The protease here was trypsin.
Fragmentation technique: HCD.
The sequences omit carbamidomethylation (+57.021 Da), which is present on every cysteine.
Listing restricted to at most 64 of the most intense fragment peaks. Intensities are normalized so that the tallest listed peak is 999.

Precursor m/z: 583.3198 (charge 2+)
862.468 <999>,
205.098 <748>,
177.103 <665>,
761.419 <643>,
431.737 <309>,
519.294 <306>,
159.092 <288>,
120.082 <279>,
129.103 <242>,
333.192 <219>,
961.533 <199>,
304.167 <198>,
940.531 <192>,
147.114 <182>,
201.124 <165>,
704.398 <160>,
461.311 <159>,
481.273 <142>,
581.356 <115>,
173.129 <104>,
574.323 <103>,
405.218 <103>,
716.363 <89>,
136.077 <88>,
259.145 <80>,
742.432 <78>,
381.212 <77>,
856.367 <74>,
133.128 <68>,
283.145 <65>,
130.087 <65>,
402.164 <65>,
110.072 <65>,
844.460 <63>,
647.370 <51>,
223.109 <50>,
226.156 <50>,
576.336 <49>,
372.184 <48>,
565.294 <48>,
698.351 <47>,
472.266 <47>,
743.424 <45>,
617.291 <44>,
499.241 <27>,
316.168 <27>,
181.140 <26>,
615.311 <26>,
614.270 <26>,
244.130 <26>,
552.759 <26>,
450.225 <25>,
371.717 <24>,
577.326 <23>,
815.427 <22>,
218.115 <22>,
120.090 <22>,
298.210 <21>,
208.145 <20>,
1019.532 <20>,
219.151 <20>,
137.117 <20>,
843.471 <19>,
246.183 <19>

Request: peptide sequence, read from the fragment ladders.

Converting the precursor at m/z 583.3198 (2+) to neutral mass gives 1164.625 Da.

We read the y series from the C-terminus, starting from water plus a proton (19.018):
y1 147.114: +128.096 = K
y2 246.183: +99.069 = V
y4 461.311: +215.128 = a gap (could be K + S, in either order)
y5 576.336: +115.025 = D
y6 647.370: +71.034 = A
y7 704.398: +57.028 = G
y8 761.419: +57.021 = G
y9 862.468: +101.049 = T
y10 961.533: +99.065 = V
Between the last y ion and the whole peptide (MH+): 204.10 = a gap (could be F + G, in either order)

The b series goes from the N-terminus, and its starting value is a proton (1.007):
b2 205.098: +204.091 = a gap (could be F + G, in either order)
b3 304.167: +99.069 = V
b4 405.218: +101.051 = T

Together the steps give {204.091}VTGGAD{215.128}VK, with each open stretch written as its mass.

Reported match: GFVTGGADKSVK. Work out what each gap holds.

204.091 = GF (calculated 204.090)
215.128 = KS (calculated 215.127)
Total: 1164.614 Da calculated, 1164.625 Da from the precursor.

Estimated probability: 0.99
Labelled peaks: y(1) +K at 147.114; y(2) +V at 246.183; y(4) +KS at 461.311; y(5) +D at 576.336; y(6) +A at 647.370; y(7) +G at 704.398; y(8) +G at 761.419; y(8)^2+ at 381.212; y(9) +T at 862.468; y(9)^2+ at 431.737; y(10) +V at 961.533; y(10)^2+ at 481.273; b(2) +GF at 205.098; b(3) +V at 304.167; b(4) +T at 405.218; y(1)-H2O at 129.103; y(1)-NH3 at 130.087; y(9)-H2O at 844.460; y(10)-H2O^2+ at 472.266; a(2) at 177.103; int VT-CO at 173.129; int VT at 201.124; int DK at 244.130; immonium F at 120.082